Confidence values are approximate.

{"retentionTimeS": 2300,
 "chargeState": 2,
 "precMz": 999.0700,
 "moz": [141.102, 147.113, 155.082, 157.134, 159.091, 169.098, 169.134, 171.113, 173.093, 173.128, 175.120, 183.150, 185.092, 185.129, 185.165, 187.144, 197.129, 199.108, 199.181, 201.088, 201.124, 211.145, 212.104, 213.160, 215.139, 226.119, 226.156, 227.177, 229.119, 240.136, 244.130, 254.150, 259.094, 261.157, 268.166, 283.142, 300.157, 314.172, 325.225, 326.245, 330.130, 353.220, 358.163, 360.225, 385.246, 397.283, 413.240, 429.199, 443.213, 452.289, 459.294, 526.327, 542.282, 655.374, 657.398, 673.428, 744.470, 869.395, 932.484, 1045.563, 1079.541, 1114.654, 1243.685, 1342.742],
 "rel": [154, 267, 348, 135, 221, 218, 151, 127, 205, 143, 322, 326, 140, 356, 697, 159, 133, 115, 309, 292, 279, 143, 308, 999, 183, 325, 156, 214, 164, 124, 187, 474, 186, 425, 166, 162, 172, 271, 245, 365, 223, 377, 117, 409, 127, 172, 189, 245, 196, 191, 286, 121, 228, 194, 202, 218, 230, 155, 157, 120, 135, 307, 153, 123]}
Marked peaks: 147.113 y1 | 261.157 y2 | 360.225 y3 | 459.294 y4 | 673.428 y6 | 744.470 y7 | 1114.654 y11 | 1243.685 y12 | 213.160 b2 | 326.245 b3 | 397.283 b4 | 526.327 b5 | 655.374 b6 | 244.130 y2-NH3 | 185.165 a2 | 314.172 internal IAE | 330.130 internal AEE | 358.163 internal EEV | 385.246 internal ATLV | 429.199 internal AEEV | 443.213 internal IAEE
Call: VIIAEEVEGEALATLVVNK
Certainty: 99%
Calculated monoisotopic mass: 1996.1092 Da
Precursor error: +8.1 ppm
Share of listed intensity explained: 41%
Bond coverage: 13 of 18
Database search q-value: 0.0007
Taxon: Nitrospira moscoviensis
Precursor neutral mass: 1996.125 Da
Termini: one end was not made by the enzyme
Order not fixed by the main ion series: V1-I2, G9-L12, T14-L15

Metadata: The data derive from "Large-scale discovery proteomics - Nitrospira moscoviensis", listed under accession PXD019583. Source organism: Nitrospira moscoviensis. Sample details: strain: M-1; genome: NZ_CP011801.1; material: cells; medium: NOB mineral salts medium with nitrite; setting: membrane bioreactor, steady state; extract: membrane protein fraction (DDM solubilised). Digested with trypsin. Mass spectrometer: Q Exactive.